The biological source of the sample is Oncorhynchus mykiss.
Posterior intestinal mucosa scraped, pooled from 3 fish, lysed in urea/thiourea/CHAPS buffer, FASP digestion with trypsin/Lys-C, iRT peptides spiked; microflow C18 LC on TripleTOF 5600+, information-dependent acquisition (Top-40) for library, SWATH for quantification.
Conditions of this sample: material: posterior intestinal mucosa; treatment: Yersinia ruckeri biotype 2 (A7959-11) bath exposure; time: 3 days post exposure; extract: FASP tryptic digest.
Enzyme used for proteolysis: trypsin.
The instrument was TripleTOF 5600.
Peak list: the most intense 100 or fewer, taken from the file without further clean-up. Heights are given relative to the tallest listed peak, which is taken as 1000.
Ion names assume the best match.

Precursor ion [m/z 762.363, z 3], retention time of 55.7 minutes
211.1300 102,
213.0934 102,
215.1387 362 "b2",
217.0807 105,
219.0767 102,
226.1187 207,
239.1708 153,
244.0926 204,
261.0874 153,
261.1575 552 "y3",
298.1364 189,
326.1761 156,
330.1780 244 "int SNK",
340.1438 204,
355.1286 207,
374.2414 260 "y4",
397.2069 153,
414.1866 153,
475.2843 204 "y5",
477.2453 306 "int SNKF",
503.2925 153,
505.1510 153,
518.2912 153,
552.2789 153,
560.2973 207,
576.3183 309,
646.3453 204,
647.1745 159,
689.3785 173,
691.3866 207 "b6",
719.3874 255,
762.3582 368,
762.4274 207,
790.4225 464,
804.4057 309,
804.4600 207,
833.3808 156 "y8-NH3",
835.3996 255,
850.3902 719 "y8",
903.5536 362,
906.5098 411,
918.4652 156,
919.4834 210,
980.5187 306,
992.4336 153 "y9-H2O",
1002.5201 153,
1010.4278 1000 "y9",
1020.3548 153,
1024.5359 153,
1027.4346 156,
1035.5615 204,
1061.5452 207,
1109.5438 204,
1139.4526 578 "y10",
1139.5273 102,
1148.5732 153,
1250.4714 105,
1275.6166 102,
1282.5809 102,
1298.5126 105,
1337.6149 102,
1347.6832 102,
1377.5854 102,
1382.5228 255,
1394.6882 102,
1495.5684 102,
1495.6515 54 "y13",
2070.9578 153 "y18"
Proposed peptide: TISNKFVIDQEC[+57.0215]DMETIGGK (prob. 90%)
Modified residues: carbamidomethylation on C12; Molecular formula: C96H157N25O35S2; Theoretical neutral mass: 2284.0715 Da